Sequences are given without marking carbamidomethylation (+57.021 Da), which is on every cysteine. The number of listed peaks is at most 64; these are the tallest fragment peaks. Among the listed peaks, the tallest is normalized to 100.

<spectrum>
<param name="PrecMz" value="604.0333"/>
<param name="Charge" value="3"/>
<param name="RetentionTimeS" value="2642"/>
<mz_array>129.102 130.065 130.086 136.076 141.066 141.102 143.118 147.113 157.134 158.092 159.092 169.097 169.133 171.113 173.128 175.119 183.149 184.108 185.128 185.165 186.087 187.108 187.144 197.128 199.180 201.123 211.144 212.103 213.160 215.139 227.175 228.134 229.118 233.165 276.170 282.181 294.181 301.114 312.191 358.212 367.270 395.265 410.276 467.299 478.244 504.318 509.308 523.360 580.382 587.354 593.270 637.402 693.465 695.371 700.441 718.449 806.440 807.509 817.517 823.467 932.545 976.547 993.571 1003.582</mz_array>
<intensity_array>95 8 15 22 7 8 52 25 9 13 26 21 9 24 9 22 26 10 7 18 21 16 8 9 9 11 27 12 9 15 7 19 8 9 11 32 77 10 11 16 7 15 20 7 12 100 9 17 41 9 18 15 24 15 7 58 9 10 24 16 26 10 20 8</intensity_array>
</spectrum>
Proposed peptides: {"AVKPALLNADVITPIFK": 0.99}
PTMs: none
Calculated monoisotopic mass: 1809.0764 Da
Intensity explained: 78%
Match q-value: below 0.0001
Source protein: UPF0246 protein VSAL_I2547 (VSAL_I2547, B6EKX9)
Organism: Aliivibrio salmonicida
Order taken from the database: A1-V2, K3-A5, I12-T13, P14-I15
Fragment annotation:
  129.102 y1-H2O
  130.086 y1-NH3
  141.102 b3-H2O^2
  143.118 a2
  147.113 y1
  157.134 AL-CO internal
  158.092 NA-CO internal
  169.097 PA internal
  171.113 b2
  183.149 PI-CO internal
  185.128 AL internal
  185.165 VI-CO internal
  186.087 NA internal
  187.144 IT-CO internal
  197.128 IT-H2O internal
  199.180 LL-CO internal
  211.144 PI internal
  213.160 VI internal
  215.139 IT internal
  227.175 LL internal
  228.134 LN internal
  276.170 y2-H2O
  282.181 b3-NH3
  294.181 y2
  301.114 NAD internal
  312.191 ITP internal
  358.212 PIF internal
  395.265 PALL internal
  410.276 KPAL internal
  467.299 b5
  504.318 y4
  509.308 PALLN internal
  580.382 b6
  587.354 y5-H2O
  693.465 b7
  700.441 y6-H2O
  718.449 y6
  807.509 b8
  817.517 y7
  932.545 y8
  976.547 b10-NH3
  993.571 b10
  1003.582 y9

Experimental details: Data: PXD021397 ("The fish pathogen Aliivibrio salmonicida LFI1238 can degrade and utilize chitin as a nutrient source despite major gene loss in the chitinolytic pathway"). The sample originates from Aliivibrio salmonicida LFI1238. Recorded for this sample: strain: LFI1238; medium: minimal medium with 1% beta-chitin as sole carbon source; time: mid-exponential phase. The digestion used trypsin. Setup: Q Exactive, HCD.